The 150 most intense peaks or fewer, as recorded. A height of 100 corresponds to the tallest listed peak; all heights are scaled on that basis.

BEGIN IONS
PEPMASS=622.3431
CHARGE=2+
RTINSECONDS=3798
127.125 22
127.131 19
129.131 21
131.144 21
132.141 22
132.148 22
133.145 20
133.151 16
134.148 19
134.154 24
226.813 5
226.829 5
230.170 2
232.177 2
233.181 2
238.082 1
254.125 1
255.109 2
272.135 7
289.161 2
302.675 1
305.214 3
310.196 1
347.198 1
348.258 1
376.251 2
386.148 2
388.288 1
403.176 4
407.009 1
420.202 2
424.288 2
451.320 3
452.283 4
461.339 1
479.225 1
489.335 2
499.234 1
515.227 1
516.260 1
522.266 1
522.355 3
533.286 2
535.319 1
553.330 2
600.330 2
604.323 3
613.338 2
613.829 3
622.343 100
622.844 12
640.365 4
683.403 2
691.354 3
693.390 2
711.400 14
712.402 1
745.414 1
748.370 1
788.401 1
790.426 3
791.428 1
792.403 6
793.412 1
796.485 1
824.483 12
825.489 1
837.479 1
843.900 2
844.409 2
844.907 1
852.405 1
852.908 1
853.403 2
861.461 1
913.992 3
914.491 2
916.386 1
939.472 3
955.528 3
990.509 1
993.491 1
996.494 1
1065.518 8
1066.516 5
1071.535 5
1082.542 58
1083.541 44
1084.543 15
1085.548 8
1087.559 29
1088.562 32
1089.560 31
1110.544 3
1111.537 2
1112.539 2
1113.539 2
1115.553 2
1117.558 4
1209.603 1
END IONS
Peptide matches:
  [TMTpro]-FTSALMNR, 99%
Modifications: a TMTpro tag on the N-terminus; Error: +0.1 ppm; Cleavages seen: 6 of 7; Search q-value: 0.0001
Identified fragments: 622.343 (precursor(2+)) | 134.154 (tag reporter) | 132.141 (tag reporter) | 132.148 (tag reporter) | 127.125 (tag reporter) | 131.144 (tag reporter) | 129.131 (tag reporter) | 133.145 (tag reporter) | 127.131 (tag reporter) | 134.148 (tag reporter) | 133.151 (tag reporter) | 711.400 (b4) | 622.844 (precursor(2+)+i) | 824.483 (b5) | 272.135 (y2-NH3) | 792.403 (y7) | 640.365 (b3) | 452.283 (b1) | 403.176 (y3-NH3) | 691.354 (y6) | 955.528 (b6) | 305.214 (tag ion) | 613.829 (precursor-NH3(2+)) | 604.323 (y5) | 424.288 (a1) | 613.338 (precursor-H2O(2+)) | 533.286 (y4) | 420.202 (y3) | 693.390 (b4-H2O) | 553.330 (b2) | 289.161 (y2) | 683.403 (a4) | 796.485 (a5) | 516.260 (y4-NH3) | 825.489 (b5+i) | 793.412 (y7+i) | 712.402 (b4+i) | 535.319 (b2-H2O)

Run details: The sample comes from Bdellovibrio bacteriovorus HD100. Sample conditions: strain: HD100 and K-12 MG1655; material: cell pellet; genotype: wild type; medium: Ca/HEPES buffer. Digested with trypsin. The spectra were recorded on Orbitrap Fusion Lumos.